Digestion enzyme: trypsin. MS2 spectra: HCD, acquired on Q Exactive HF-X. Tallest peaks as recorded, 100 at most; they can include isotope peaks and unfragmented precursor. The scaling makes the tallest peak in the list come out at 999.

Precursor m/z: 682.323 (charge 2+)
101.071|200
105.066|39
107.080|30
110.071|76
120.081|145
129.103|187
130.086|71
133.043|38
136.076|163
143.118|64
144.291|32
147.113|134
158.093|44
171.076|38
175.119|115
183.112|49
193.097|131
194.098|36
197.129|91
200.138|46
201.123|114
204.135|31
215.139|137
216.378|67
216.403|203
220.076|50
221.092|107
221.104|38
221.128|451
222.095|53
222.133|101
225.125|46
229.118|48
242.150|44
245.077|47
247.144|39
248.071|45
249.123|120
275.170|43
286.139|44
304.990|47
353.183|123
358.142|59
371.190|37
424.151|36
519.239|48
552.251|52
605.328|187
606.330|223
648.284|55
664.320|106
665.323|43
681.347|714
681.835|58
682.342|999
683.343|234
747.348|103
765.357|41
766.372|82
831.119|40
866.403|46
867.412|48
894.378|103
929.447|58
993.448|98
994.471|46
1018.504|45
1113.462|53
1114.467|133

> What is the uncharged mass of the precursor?
(m/z − 1.00728) × 2 = 1362.631 Da.

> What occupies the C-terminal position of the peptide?
Residue: lysine (K).

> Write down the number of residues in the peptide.
The peptide has 11 residues.

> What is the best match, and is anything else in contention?
ELQVM(ox)VEDEQK, probability 99%

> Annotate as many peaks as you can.
101.07	imm Q
129.10	y1-H2O
215.14	a2
147.11	y1
353.18	b3-H2O
747.35	y6
894.38	y7
993.45	y8
130.09	y1-NH3
929.45	y8-CH4SO
648.28	y5
552.25	y9-H2O++
519.24	y4
225.13	b2-H2O
275.17	y2
371.19	b3

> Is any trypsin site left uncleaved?
No.

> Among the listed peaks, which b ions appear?
b3.

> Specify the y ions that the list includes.
y1, y2, y4, y5, y6, y7 and y8.

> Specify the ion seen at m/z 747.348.
m/z 747.348 is y6: the last 6 residues (VEDEQK), charge 1+.